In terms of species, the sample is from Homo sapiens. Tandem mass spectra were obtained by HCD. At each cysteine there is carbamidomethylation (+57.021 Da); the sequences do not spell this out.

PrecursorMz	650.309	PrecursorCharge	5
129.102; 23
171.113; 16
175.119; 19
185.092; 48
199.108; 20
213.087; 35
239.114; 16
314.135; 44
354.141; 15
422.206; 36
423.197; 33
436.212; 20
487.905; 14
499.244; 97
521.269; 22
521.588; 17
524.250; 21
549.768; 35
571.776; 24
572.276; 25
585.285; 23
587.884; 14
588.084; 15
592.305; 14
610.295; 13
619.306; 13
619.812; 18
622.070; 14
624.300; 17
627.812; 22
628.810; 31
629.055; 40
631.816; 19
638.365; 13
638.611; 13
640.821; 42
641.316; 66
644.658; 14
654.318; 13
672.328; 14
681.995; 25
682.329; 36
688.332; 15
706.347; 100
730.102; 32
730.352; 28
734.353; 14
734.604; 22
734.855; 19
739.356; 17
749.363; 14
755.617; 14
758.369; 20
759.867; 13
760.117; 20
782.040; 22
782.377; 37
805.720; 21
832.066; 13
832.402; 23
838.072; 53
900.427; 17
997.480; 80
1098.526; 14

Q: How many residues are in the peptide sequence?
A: 35 amino acid residues.

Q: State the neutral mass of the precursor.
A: That works out to 3246.509 Da: (m/z − 1.00728) × 5.

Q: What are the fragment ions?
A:
706.347 y8
499.244 y11(2+)
997.480 y11
838.072 y28(3+)
185.092 a2
314.135 b3
782.377 y26(3+) M+1
422.206 y9(2+)
682.329 y15(2+)
213.087 b2
549.768 y12(2+)
423.197 internal TPSH
681.995 y22(3+)
585.285 y13(2+)
521.269 y5
782.040 y26(3+)
805.720 y27(3+)
199.108 internal PT
436.212 y14(3+)
175.119 y1
900.427 y10
739.356 y24(3+)
171.113 internal PT-28
239.114 internal HT
688.332 y8-18
592.305 y6
1098.526 y12
749.363 b16-17(2+)

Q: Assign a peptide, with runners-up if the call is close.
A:
#1 DPTPSHTPAGAATPGRGDTPGHATPGHGGATSSAR: near certain

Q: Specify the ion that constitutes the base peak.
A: The m/z 706.347 peak is y8, meaning the last 8 residues (GGATSSAR), charge 1+.

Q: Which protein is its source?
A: Splicing factor 3B subunit 1 (SF3B1, O75533), residues 255 to 289.

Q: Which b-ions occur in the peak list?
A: b2 and b3.

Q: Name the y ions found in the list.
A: y1, y5, y6, y8, y9, y10, y11, y12, y13, y14, y15, y22, y24, y26, y27 and y28.